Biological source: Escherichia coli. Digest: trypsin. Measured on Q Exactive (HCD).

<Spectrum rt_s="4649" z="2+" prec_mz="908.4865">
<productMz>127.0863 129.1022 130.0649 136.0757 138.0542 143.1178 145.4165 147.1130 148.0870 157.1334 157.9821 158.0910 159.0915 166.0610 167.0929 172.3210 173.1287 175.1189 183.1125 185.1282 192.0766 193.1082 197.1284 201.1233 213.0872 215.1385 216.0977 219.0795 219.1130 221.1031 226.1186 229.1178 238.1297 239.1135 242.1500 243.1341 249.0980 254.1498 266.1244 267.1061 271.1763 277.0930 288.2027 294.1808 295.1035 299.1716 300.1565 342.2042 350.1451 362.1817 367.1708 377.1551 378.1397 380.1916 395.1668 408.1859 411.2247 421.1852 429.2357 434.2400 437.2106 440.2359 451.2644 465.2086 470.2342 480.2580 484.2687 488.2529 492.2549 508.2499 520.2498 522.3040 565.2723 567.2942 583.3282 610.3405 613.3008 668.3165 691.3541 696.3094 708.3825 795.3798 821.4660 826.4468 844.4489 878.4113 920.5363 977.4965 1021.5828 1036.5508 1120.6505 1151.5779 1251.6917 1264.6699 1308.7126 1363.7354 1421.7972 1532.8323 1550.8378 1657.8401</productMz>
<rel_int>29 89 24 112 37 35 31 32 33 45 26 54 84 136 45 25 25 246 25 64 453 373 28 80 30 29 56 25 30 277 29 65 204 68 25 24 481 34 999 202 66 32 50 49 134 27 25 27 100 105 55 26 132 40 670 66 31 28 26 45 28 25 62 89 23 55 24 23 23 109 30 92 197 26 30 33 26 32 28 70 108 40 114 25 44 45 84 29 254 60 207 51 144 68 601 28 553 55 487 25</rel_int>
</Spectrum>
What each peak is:
* 175.1189 = y1+ +R
* 288.2027 = y2+ +L
* 451.2644 = y3+ +Y
* 522.3040 = y4+ +A
* 708.3825 = y5+ +W
* 821.4660 = y6+ +L
* 920.5363 = y7+ +V
* 1021.5828 = y8+ +T
* 1120.6505 = y9+ +V
* 1251.6917 = y10+ +M
* 1308.7126 = y11+ +G
* 1421.7972 = y12+ +L
* 1550.8378 = y13+ +E
* 844.4489 = y14++ +H
* 266.1244 = b2+ +[Carbamidomethyl]-AH
* 395.1668 = b3+ +E
* 508.2499 = b4+ +L
* 565.2723 = b5+ +G
* 696.3094 = b6+ +M
* 795.3798 = b7+ +V
* 158.0910 = y1-NH3+
* 271.1763 = y2-NH3+
* 434.2400 = y3-NH3+
* 691.3541 = y5-NH3+
* 1532.8323 = y13-H2O+
* 377.1551 = b3-H2O+
* 878.4113 = b8-H2O+
* 238.1297 = a2+
* 367.1708 = a3+
* 480.2580 = a4+
* 668.3165 = a6+
* 173.1287 = VT-CO internal
* 183.1125 = VT-H2O internal
* 201.1233 = VT internal
* 215.1385 = EL-CO internal
* 239.1135 = HE-CO internal
* 243.1341 = EL internal
* 249.0980 = HE-H2O internal
* 267.1061 = HE internal
* 300.1565 = ELG internal
* 362.1817 = HEL-H2O internal
* 380.1916 = HEL internal
* 421.1852 = WAY internal
* 437.2106 = HELG internal
* 136.0757 = imm. Y
* 159.0915 = imm. W
What it could be:
- [Carbamidomethyl]-AHELGMVTVLWAYLR | 85%
Molecular formula: C84H130N22O21S; Calculated mass: 1814.9502 Da; Source protein: Fructose-bisphosphate aldolase class 1 (fbaB, P0A991); Location: 189-203; Measured neutral mass: 1814.958 Da; Order not fixed by the main ion series: none